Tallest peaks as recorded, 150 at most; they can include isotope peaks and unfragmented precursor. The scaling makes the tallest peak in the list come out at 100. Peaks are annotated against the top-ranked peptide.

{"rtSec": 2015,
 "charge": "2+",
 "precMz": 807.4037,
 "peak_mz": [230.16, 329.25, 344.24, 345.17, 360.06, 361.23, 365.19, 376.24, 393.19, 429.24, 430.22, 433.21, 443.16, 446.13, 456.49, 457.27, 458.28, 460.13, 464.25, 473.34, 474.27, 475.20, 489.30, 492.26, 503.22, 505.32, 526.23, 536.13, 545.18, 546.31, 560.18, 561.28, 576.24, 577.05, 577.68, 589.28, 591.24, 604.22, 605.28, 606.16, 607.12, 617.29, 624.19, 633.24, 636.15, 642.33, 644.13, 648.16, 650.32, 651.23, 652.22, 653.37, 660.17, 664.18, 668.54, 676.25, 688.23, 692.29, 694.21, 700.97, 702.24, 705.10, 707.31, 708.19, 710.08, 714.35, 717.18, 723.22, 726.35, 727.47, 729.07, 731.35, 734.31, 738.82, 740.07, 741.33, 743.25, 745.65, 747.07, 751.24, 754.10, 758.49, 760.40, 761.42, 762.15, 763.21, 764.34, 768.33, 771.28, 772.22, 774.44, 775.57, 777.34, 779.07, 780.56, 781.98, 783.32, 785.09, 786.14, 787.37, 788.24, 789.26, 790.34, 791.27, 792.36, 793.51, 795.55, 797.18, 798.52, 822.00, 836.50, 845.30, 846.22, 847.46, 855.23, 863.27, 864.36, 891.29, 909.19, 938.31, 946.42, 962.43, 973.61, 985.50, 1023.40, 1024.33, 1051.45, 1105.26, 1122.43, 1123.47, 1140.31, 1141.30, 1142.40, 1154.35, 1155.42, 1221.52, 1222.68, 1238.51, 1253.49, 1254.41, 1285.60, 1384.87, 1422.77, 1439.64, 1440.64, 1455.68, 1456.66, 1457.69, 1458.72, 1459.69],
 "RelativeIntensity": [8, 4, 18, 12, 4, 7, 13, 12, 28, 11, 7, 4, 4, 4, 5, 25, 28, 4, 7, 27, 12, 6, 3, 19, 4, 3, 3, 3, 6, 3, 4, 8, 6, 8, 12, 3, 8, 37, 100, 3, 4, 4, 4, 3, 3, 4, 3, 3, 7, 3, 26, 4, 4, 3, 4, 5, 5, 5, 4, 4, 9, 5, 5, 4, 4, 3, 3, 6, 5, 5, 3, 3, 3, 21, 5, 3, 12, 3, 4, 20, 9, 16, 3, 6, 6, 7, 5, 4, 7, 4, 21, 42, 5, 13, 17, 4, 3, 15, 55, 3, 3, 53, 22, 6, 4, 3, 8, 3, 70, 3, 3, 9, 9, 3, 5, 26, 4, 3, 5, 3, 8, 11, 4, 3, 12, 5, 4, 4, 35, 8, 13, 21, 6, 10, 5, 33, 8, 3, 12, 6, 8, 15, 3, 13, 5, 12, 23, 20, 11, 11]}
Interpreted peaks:
  361.23 y3
  460.13 y4
  591.24 y5
  863.27 y8
  962.43 y9
  1122.43 y10
  1221.52 y11
  393.19 b1
  492.26 b2
  652.22 b3
  751.24 b4
  1023.40 b7
  1154.35 b8
  1253.49 b9
  1439.64 b11
  443.16 y4-NH3
  688.23 y6-NH3
  789.26 y7-NH3
  845.30 y8-H2O
  365.19 a1
  464.25 a2
  624.19 a3
  344.24 y6-H2O++ or y3-NH3
  798.52 prec-H2O++
  653.37 b3 isotope
  864.36 y8 isotope
  1024.33 b7 isotope
  1123.47 y10 isotope
  1155.42 b8 isotope
  1222.68 y11 isotope
  1254.41 b9 isotope
  1440.64 b11 isotope
Peptide: (+229.16)-YVC(+57.02)VGTNMVGER - confident
Molecular formula: C65[13C]4H113N18[15N]O21S2
Monoisotopic mass: 1612.7904 Da
Error: +1.5 ppm
Intensity explained: 32%
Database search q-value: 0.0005
Species: Homo sapiens
Measured neutral mass: 1612.793 Da

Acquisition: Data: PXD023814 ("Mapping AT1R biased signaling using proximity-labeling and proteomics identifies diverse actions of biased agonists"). Sample origin: Homo sapiens. Sample conditions: material: cells (streptavidin-enriched proximity-labeled proteins); genotype: doxycycline-inducible AT1R-APEX overexpression; extract: biotin-streptavidin enrichment; method: TMT multiplexed labeling, Orbitrap. The proteins underwent trypsin digestion. Fragment ions were generated by CID. Low-resolution MS/MS; allow 0.5 m/z on fragment masses.